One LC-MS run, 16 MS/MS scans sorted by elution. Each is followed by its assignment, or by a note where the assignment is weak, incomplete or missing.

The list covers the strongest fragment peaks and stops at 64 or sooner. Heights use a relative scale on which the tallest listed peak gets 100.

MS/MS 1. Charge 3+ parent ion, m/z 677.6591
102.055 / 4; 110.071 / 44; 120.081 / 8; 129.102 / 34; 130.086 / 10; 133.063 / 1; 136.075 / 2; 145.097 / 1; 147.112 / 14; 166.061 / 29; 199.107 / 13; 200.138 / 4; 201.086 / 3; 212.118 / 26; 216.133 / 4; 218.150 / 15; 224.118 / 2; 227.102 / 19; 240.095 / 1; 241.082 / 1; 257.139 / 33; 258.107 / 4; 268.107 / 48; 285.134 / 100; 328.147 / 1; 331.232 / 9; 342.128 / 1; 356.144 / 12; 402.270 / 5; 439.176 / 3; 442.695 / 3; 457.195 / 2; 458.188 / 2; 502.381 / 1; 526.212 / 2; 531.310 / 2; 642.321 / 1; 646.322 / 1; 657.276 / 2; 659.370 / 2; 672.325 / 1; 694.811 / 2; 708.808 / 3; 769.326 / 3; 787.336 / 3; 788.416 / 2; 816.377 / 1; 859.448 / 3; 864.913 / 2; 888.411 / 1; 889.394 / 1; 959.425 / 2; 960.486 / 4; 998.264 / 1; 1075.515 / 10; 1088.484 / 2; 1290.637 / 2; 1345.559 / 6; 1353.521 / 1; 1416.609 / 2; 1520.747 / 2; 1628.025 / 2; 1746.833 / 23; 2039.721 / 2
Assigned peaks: y1 +K at 147.112, y2 +A at 218.150, y3 +L at 331.232, y4 +A at 402.270, y5 +E at 531.310, y6 +Q at 659.370, y7 +E at 788.416, y8 +A at 859.448, y9 +T at 960.486, y10 +D at 1075.515, y12 +SK at 1290.637, y14 +ET at 1520.747, y16 +PE at 1746.833, b2 +FH at 285.134, y1-H2O at 129.102, y1-NH3 at 130.086, y2-H2O at 200.138, y15-H2O(2+) at 816.377, y16-H2O(2+) at 864.913, a2 at 257.139, int. PE-CO at 199.107, int. AE at 201.086, int. SK at 216.133, int. PE at 227.102, int. EQ-H2O at 240.095, int. EQ at 258.107, int. PEE at 356.144, int. AEQE at 458.188, imm(E) at 102.055, imm(H) at 110.071, imm(F) at 120.081
Ranked matches:
  FHPEETSKDTAEQEALAK [99%]

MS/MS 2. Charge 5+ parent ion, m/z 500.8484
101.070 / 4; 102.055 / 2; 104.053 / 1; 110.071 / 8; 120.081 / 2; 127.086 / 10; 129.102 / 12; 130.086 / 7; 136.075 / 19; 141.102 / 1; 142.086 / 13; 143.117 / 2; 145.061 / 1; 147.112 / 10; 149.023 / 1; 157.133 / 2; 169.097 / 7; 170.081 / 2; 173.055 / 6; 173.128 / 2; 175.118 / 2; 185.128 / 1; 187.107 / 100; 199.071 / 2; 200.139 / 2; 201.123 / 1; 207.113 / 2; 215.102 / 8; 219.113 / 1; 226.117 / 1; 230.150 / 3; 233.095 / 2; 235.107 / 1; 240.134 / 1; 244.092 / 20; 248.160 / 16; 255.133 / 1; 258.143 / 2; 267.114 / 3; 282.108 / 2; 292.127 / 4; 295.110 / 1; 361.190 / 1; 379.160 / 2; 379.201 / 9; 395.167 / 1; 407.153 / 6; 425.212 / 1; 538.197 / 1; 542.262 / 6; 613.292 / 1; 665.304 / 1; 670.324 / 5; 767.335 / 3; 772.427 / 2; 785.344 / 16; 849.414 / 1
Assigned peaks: y1 +K at 147.112, b2 +LA at 185.128, b8 at 849.414, b8(2+) at 425.212, y1-H2O at 129.102, y1-NH3 at 130.086, y2-H2O at 258.143, a2 at 157.133, imm(Q) at 101.070, imm(E) at 102.055, imm(H) at 110.071
Ranked matches:
  LAQEAHQAVQSLGSVEHHSGSAEK [60%]
Probable second peptide in the scan: DVDGAYMTK, charge 2, m/z 500.23; its peaks: b2 at 215.102, y2 at 248.160, y3 at 379.201, y4 at 542.262, y6 at 670.324, y7 at 785.344

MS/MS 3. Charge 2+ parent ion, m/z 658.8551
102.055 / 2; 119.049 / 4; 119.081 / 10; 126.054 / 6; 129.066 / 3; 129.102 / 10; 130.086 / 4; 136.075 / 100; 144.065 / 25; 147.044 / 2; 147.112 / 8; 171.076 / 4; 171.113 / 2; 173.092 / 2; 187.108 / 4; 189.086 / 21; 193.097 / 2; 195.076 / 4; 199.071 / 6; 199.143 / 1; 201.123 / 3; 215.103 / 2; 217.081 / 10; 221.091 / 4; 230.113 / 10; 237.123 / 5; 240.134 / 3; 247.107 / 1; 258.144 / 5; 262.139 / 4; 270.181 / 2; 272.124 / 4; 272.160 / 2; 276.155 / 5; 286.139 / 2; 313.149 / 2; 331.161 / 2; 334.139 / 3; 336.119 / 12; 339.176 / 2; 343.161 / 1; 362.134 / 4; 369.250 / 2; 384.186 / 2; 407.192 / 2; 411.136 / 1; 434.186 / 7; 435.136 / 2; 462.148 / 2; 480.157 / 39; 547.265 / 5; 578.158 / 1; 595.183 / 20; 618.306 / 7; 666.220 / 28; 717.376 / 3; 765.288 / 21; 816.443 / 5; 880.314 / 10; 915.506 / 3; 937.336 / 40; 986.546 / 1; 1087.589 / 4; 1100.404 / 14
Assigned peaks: y1 +K at 147.112, y2 +D at 262.139, y4 +GD at 434.186, y5 +I at 547.265, y6 +A at 618.306, y7 +V at 717.376, y8 +V at 816.443, y9 +V at 915.506, y10 +A at 986.546, y11 +T at 1087.589, b2 +TQ at 230.113, b3 +T at 331.161, y1-H2O at 129.102, y1-NH3 at 130.086, b3-H2O at 313.149, b4-H2O at 384.186
Ranked matches:
  TQTAVVVAIGDDK [90%]

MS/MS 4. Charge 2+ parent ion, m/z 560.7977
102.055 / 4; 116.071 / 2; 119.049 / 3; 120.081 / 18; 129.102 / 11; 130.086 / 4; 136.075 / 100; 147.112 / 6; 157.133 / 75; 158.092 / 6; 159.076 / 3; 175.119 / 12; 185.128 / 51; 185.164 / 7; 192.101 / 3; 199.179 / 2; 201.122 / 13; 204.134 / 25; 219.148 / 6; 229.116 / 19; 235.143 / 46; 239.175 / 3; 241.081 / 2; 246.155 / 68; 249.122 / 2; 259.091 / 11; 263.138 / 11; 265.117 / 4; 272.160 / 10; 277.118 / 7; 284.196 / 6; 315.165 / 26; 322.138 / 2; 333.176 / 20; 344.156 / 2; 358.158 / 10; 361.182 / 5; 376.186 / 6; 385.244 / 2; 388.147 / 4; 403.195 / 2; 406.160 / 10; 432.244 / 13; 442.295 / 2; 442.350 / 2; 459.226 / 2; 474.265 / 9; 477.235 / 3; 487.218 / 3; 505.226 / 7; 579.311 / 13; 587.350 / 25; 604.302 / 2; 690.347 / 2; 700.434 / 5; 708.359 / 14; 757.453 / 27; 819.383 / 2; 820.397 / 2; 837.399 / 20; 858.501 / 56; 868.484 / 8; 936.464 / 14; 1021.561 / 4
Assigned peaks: y1 +K at 147.112, y2 +G at 204.134, y3 +E at 333.176, y4 +V at 432.244, y5 +F at 579.311, y6 +E at 708.359, y7 +E at 837.399, y8 +V at 936.464, b2 +AL at 185.128, b3 +V at 284.196, y1-H2O at 129.102, y1-NH3 at 130.086, y3-H2O at 315.165, y6-H2O at 690.347, y7-H2O at 819.383, a2 at 157.133, int. VEE at 358.158, int. EFV at 376.186, int. EEF-H2O at 388.147, int. EEF at 406.160, int. VEEF at 505.226, imm(E) at 102.055, imm(F) at 120.081
Ranked matches:
  ALVEEFVEGK [99%]
Probable second peptide in the scan: VYTGILIDAR, charge 2, m/z 560.82; its peaks: y1 at 175.119, y2 at 246.155, b2 at 263.138, y3 at 361.182, y4 at 474.265, y5 at 587.350, y6 at 700.434, y7 at 757.453, y8 at 858.501, y9 at 1021.561

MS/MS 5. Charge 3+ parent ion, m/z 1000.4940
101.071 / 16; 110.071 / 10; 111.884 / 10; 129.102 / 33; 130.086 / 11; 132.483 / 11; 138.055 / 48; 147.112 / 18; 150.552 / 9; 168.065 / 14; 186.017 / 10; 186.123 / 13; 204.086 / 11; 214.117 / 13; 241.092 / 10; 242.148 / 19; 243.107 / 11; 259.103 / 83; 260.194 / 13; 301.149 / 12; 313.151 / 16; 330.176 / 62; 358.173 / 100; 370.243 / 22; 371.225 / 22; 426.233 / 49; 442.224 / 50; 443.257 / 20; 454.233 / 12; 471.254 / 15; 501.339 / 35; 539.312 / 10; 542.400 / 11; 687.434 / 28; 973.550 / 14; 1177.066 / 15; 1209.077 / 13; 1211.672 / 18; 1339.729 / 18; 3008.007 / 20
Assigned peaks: y1 +K at 147.112, y2 +L at 260.194, y4 +LQ at 501.339, y6 +SV at 687.434, b3 +GSN at 259.103, b4 +V at 358.173, b5 +L at 471.254, y1-H2O at 129.102, y1-NH3 at 130.086, y3-H2O at 370.243, y3-NH3 at 371.225, b3-H2O at 241.092, b5-NH3 at 454.233, a4 at 330.176, a5 at 443.257, int. LGA at 242.148, int. SNV at 301.149, imm(Q) at 101.071, imm(H) at 110.071
Ranked matches:
  GSNVLLGAQNM[+15.9949]STDEQGAHTGEVSVLQLK [90%]

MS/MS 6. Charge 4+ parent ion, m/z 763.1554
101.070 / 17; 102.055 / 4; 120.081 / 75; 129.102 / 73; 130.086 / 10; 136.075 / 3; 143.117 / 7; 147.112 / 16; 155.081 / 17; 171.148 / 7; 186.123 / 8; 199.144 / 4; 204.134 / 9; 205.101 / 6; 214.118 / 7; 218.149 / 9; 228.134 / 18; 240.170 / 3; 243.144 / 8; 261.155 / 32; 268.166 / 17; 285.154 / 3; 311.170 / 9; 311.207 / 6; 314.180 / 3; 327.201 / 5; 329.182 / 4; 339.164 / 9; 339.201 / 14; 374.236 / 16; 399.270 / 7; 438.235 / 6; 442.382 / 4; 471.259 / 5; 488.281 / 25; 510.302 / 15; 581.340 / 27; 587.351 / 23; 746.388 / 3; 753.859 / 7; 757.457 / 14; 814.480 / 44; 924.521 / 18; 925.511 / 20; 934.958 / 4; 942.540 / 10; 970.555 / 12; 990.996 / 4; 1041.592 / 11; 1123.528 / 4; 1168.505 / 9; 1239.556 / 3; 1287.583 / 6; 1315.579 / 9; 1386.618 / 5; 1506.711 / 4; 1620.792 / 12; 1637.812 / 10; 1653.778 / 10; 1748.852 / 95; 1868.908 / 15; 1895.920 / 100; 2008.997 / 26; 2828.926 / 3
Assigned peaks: y1 +K at 147.112, y2 +G at 204.134, y3 +G at 261.155, y4 +I at 374.236, y5 +N at 488.281, y6 +V at 587.351, y8 +GI at 757.457, y9 +G at 814.480, y10 +Q at 942.540, b3 +GGK at 243.144, b6 +PGI at 510.302, b7 +A at 581.340, b16 at 1620.792, b17 +Q at 1748.852, b18 +F at 1895.920, b19 +I at 2008.997, y1-H2O at 129.102, y1-NH3 at 130.086, y2-H2O at 186.123, y5-NH3 at 471.259, y10-NH3 at 925.511, int. PG at 155.081, int. VN at 214.118, int. VQ at 228.134, int. PGI at 268.166, int. VQG at 285.154, int. IVN at 327.201, int. PGIA at 339.201, imm(Q) at 101.070, imm(E) at 102.055, imm(F) at 120.081
Ranked matches:
  GGKPGIAPEAEDVRNEQFIVQGGIVNIGGK [99%]

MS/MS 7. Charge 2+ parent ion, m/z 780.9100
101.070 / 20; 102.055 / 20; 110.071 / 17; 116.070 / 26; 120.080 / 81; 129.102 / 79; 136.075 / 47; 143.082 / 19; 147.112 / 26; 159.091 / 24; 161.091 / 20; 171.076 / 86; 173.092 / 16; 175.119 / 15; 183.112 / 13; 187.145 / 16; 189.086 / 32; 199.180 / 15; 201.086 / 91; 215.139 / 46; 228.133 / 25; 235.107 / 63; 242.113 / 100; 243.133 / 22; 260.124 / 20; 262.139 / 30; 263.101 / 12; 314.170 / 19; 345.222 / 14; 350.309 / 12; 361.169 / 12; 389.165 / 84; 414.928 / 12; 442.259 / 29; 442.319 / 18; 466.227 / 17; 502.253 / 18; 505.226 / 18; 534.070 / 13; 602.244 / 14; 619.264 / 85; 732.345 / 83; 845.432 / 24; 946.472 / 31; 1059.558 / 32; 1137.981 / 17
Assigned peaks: y1 +K at 147.112, y2 +D at 262.139, y4 +NE at 505.226, y5 +N at 619.264, y6 +I at 732.345, y7 +I at 845.432, y8 +T at 946.472, y9 +L at 1059.558, b2 +ST at 189.086, b3 +A at 260.124, b4 +E at 389.165, b5 +I at 502.253, y1-H2O at 129.102, y5-NH3 at 602.244, b2-H2O at 171.076, b3-H2O at 242.113, a2 at 161.091, a4 at 361.169, int. TA at 173.092, int. LT-CO at 187.145, int. AE at 201.086, int. LT at 215.139, int. IN at 228.133, int. EI at 243.133, int. AEI at 314.170, imm(E) at 102.055
Ranked matches:
  STAEILTIINNEDK [99%]

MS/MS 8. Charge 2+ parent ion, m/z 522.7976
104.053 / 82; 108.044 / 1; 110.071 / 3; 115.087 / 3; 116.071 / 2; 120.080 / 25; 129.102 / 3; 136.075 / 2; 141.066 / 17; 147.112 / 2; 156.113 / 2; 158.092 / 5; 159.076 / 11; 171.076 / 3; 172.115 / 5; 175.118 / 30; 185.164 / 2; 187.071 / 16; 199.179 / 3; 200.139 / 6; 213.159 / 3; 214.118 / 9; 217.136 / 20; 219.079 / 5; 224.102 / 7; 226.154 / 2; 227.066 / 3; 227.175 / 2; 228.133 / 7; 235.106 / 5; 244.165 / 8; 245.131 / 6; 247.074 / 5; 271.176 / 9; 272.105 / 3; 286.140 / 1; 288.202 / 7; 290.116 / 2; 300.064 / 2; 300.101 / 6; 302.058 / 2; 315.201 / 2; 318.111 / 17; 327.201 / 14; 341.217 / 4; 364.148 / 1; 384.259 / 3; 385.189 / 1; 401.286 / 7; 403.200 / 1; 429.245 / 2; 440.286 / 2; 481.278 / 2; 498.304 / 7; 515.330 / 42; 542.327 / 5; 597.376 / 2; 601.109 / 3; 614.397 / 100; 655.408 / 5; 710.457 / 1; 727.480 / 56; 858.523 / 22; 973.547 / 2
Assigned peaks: y1 +R at 175.118, y2 +L at 288.202, y3 +L at 401.286, y4 +N at 515.330, y5 +V at 614.397, y6 +L at 727.480, y7 +M at 858.523, y8 +D at 973.547, b2 +AD at 187.071, b3 +M at 318.111, y1-NH3 at 158.092, y2-NH3 at 271.176, y3-NH3 at 384.259, y4-NH3 at 498.304, y5-NH3 at 597.376, y6-NH3 at 710.457, b3-H2O at 300.101, a2 at 159.076, a3 at 290.116, int. LV-CO at 185.164, int. LL-CO at 199.179, int. NL-CO at 200.139, int. LV at 213.159, int. VN at 214.118, int. ML-CO at 217.136, int. DM-CO at 219.079, int. LL at 227.175, int. NL at 228.133, int. ML at 245.131, int. DM at 247.074, int. LVN at 327.201, int. NLL at 341.217, int. LVNL at 440.286, imm(M) at 104.053
Ranked matches:
  ADMLVNLLR [99%]

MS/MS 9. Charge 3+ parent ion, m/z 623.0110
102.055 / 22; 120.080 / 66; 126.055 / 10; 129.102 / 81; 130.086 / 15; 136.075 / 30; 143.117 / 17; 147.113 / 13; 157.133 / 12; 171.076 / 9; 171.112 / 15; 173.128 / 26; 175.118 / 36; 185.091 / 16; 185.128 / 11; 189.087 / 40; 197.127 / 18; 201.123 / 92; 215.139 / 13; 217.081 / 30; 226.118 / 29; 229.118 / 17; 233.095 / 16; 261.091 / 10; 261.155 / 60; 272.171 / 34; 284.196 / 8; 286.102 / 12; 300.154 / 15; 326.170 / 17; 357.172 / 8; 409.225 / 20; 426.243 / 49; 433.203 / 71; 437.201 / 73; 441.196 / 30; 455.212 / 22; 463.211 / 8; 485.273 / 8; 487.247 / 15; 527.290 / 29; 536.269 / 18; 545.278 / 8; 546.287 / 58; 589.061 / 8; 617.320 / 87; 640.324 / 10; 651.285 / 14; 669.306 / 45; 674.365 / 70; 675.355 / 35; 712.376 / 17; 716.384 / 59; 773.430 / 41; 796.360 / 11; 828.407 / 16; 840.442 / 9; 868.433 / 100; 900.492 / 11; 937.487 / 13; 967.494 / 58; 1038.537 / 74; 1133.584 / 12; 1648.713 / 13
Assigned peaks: y1 +K at 147.113, y2 +N at 261.155, y4 +GD at 433.203, y5 +I at 546.287, y6 +A at 617.320, y7 +V at 716.384, y9 +AI at 900.492, b6 at 640.324, b8 +ID at 868.433, b9 +V at 967.494, b10 +A at 1038.537, y1-H2O at 129.102, y1-NH3 at 130.086, y6-H2O(2+) at 300.154, b4-NH3(2+) at 197.127, a8 at 840.442, int. VAI at 284.196, int. PLD at 326.170, int. AIGD at 357.172, int. PLDD at 441.196, int. PLDDID at 669.306
Ranked matches:
  KAPLDDIDVAIVAIGDNK [99%]

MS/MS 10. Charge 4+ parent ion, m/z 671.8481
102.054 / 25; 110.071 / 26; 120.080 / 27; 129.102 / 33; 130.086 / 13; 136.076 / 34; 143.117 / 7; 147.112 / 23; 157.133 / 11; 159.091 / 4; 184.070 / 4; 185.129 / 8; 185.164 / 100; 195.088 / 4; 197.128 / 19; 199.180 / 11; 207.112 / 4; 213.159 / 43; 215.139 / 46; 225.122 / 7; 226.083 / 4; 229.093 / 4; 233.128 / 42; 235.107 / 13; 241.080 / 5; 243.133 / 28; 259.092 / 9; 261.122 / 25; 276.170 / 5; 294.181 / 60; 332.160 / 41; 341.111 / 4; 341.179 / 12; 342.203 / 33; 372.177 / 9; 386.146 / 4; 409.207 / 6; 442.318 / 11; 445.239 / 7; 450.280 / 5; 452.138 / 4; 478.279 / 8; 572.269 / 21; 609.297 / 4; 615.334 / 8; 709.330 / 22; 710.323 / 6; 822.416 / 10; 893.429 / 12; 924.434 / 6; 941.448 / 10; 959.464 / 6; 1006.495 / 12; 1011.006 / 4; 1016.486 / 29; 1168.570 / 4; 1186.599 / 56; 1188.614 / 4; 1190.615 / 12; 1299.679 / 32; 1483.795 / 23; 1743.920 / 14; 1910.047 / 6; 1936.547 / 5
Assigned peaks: y1 +K at 147.112, y2 +F at 294.181, y3 +D at 409.207, y4 +Y at 572.269, y5 +H at 709.330, y6 +L at 822.416, y7 +H at 959.464, y8 +G at 1016.486, y10 +GL at 1186.599, y11 +I at 1299.679, y13 +AL at 1483.795, y15 +PY at 1743.920, b2 +VL at 213.159, b3 +E at 342.203, b8 at 941.448, y1-H2O at 129.102, y1-NH3 at 130.086, y2-H2O at 276.170, b8-NH3 at 924.434, a2 at 185.164, int. AL-CO at 157.133, int. AL at 185.129, int. GH at 195.088, int. YA-CO at 207.112, int. LE-CO at 215.139, int. LE-H2O at 225.122, int. NN at 229.093, int. PY-CO at 233.128, int. YA at 235.107, int. EE-H2O at 241.080, int. LE at 243.133, int. EE at 259.092, int. PY at 261.122, int. PYA at 332.160, int. EIE at 372.177, imm(E) at 102.054, imm(H) at 110.071, imm(F) at 120.080, imm(Y) at 136.076
Ranked matches:
  VLEIEENNPYALIGLGHLHYDFK [99%]

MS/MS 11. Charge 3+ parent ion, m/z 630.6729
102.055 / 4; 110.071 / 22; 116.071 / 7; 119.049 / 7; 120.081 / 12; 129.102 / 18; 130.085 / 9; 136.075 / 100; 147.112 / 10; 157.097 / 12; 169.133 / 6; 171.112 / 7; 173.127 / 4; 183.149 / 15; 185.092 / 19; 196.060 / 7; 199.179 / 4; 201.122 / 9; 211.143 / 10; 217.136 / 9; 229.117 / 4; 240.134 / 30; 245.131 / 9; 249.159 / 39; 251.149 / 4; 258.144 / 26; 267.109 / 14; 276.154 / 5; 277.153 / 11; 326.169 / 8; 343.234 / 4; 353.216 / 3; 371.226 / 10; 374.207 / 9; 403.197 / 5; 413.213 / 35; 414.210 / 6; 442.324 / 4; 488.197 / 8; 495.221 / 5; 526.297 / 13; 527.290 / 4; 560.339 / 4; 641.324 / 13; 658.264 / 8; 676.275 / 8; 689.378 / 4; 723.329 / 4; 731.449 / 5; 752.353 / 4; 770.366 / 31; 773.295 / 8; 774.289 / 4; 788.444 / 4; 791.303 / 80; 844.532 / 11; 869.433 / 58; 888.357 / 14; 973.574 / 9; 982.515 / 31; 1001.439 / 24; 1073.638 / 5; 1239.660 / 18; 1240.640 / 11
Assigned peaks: y1 +K at 147.112, y5 at 560.339, y6 +E at 689.378, y7 +V at 788.444, b2 +ML at 245.131, y1-H2O at 129.102, y1-NH3 at 130.085, y2-NH3 at 258.144, a2 at 217.136, imm(E) at 102.055, imm(F) at 120.081
Ranked matches:
  MLIFTAPAQEVETLAQK [90%]
Probable second peptide in the scan: KEDDTSDPLYIGSLIVEDIHEK, charge 4, m/z 629.82; its peaks: y2 at 276.154, y3 at 413.213, b4 at 488.197, y4 at 526.297, y5 at 641.324, b6 at 676.275, y6 at 770.366, b7 at 791.303, y7 at 869.433, b8 at 888.357, y8 at 982.515, b9 at 1001.439, y11 at 1239.660

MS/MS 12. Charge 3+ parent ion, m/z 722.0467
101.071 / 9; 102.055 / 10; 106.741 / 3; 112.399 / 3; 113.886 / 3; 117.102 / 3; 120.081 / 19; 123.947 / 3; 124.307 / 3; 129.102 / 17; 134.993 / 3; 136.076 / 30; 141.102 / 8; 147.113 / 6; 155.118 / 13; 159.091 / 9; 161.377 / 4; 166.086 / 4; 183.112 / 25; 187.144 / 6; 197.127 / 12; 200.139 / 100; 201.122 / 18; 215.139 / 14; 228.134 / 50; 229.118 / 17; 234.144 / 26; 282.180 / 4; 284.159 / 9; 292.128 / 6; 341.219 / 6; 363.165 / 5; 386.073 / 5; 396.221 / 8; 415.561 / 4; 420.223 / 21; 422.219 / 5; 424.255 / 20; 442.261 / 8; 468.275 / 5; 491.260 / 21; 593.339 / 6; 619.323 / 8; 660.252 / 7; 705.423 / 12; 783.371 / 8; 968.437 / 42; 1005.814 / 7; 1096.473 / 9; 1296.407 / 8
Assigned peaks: y1 +K at 147.113, y2 +S at 234.144, y3 +W at 420.223, y4 +A at 491.260, y5 +Q at 619.323, y8 +GEY at 968.437, b2 +NI at 228.134, b3 +L at 341.219, b4 +T at 442.261, y1-H2O at 129.102, b4-H2O at 424.255, a2 at 200.139, int. LS-H2O at 183.112, int. LT-CO at 187.144, int. LT-H2O at 197.127, int. LS at 201.122, int. LT at 215.139, int. VE at 229.118, int. YQ at 292.128, int. YQA at 363.165, imm(Q) at 101.071, imm(E) at 102.055, imm(Y) at 136.076, imm(W) at 159.091
Ranked matches:
  NILTLSVVEVQGEYQAWSK [99%]

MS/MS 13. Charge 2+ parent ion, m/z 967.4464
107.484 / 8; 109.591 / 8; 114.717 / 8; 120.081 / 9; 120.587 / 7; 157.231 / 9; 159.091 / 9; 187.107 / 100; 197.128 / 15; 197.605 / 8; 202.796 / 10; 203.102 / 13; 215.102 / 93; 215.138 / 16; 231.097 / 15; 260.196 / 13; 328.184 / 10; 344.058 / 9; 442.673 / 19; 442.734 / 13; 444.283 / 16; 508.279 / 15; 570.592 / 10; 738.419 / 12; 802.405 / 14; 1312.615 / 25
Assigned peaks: y2 +LK at 260.196, y4 +TM[+15.9949] at 508.279, y6 +FF at 802.405, b2 +DV at 215.102, b3 +L at 328.184, y4-CH4SO at 444.283, y6-CH4SO at 738.419, y11-CH4SO at 1312.615, a2 at 187.107, int. LT-H2O at 197.128, int. TE-CO at 203.102, int. LT at 215.138, int. TE at 231.097, imm(F) at 120.081, imm(W) at 159.091
Ranked matches:
  DVLTEADDSWFFTM[+15.9949]LK [90%]

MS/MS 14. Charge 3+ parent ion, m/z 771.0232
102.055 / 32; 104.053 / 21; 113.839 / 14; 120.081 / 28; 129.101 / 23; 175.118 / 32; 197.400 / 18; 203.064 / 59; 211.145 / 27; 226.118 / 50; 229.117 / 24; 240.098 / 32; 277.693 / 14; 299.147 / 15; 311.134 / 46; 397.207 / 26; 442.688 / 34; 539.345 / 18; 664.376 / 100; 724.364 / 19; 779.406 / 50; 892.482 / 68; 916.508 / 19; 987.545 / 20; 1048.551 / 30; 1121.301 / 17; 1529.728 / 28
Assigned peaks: y1 +R at 175.118, y5 at 664.376, y6 +D at 779.406, y7 +I at 892.482, b2 +SD at 203.064, int. PLEG at 397.207, imm(E) at 102.055, imm(M) at 104.053
Ranked matches:
  SDEESMNMPLEGVIDYVVQR [90%]

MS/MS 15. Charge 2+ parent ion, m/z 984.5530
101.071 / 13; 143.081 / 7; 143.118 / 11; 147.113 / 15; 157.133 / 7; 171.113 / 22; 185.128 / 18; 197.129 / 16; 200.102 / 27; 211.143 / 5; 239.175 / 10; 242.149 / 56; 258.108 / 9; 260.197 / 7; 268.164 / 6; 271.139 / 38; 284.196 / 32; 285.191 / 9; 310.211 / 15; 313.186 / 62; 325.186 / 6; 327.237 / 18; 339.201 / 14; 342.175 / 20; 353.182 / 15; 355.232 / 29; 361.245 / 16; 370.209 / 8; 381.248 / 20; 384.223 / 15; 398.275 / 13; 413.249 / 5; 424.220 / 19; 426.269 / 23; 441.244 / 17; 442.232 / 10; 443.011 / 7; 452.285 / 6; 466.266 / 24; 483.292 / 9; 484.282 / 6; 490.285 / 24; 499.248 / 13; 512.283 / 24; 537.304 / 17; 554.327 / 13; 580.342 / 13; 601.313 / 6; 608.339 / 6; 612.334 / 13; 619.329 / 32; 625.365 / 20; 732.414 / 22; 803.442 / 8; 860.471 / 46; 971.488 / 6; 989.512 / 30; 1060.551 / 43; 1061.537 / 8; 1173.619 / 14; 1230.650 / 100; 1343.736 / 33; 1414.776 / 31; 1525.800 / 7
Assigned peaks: y1 +K at 147.113, y2 +I at 260.197, y3 +T at 361.245, y4 +E at 490.285, y5 +E at 619.329, y6 +I at 732.414, y7 +A at 803.442, y8 +G at 860.471, y9 +E at 989.512, y10 +A at 1060.551, y11 +L at 1173.619, y12 +G at 1230.650, y13 +L at 1343.736, y14 +A at 1414.776, b2 +IG at 171.113, b3 +I at 284.196, b4 +A at 355.232, b5 +A at 426.269, b6 +Q at 554.327, b7 +A at 625.365, y5-H2O at 601.313, y15-NH3 at 1525.800, b6-NH3 at 537.304, b7-NH3 at 608.339, a2 at 143.118, a4 at 327.237, a5 at 398.275, int. AA at 143.081, int. IA-CO at 157.133, int. IA at 185.128, int. AQ at 200.102, int. GIA at 242.149, int. AEG at 258.108, int. AAQ at 271.139, int. QAL at 313.186, int. AAQA at 342.175, int. QALG at 370.209, int. IAAQ at 384.223, imm(Q) at 101.071
Ranked matches:
  IGIAAQALGLAEGAIEETIK [99%]

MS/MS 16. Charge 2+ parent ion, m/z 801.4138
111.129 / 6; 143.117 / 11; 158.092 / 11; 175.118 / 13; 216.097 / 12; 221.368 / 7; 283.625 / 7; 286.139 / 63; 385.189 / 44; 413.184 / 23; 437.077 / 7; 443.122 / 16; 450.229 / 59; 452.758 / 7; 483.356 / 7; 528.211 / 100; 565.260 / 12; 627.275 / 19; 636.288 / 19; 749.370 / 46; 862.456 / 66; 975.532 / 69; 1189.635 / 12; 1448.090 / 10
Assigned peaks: y1 +R at 175.118, y4 +STS at 450.229, y5 +D at 565.260, y6 +A at 636.288, y7 +L at 749.370, y8 +L at 862.456, y9 +L at 975.532, y11 +DV at 1189.635, b4 at 413.184, b5 +D at 528.211, b6 +V at 627.275, y1-NH3 at 158.092, a4 at 385.189, int. GLD at 286.139
Ranked matches:
  [-17.0265]-QMGLDVLLLADSTSR [99%]

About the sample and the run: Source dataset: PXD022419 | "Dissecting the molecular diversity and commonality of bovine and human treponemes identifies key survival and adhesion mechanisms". Sample conditions: material: cell pellet. Protease for the digest: trypsin. Instrument of acquisition: Q Exactive.